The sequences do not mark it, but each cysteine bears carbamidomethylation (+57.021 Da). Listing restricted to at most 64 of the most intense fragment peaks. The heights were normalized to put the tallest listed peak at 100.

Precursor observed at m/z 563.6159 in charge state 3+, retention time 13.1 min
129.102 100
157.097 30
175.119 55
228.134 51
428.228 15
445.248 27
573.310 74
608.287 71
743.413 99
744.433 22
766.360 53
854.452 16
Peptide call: KHYSGNMQGLQQAAR
Probability: 90%
Alternatives: none
Modifications: none; Precursor mass error: +2.7 ppm; Bonds covered: 4 of 14; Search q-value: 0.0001; From protein: Thiol-disulfide isomerase and thioredoxin (CCNA_00220, A0A0H3C425); Protein positions: 64-78; Taxon: Caulobacter vibrioides
Matched peaks:
175.119  y(1)
428.228  y(4)-NH3
445.248  y(4)
573.310  y(5)
743.413  y(7)
854.452  y(8)-NH3

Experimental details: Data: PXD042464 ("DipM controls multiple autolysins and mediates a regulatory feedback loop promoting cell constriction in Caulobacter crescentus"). Species of origin: Caulobacter vibrioides. Formaldehyde-crosslinked cells grown in M2G with xylose were lysed (French press, Triton X-100), anti-FLAG magnetic bead pull-down, on-bead trypsin digestion, C18 cleanup, LC-MS/MS on Q Exactive Plus. Conditions of this sample: strain: NA1000 derivative; material: cells; extract: anti-FLAG co-immunoprecipitation after formaldehyde crosslinking. Enzyme used for proteolysis: trypsin. Instrument: Q Exactive Plus; fragmentation: HCD.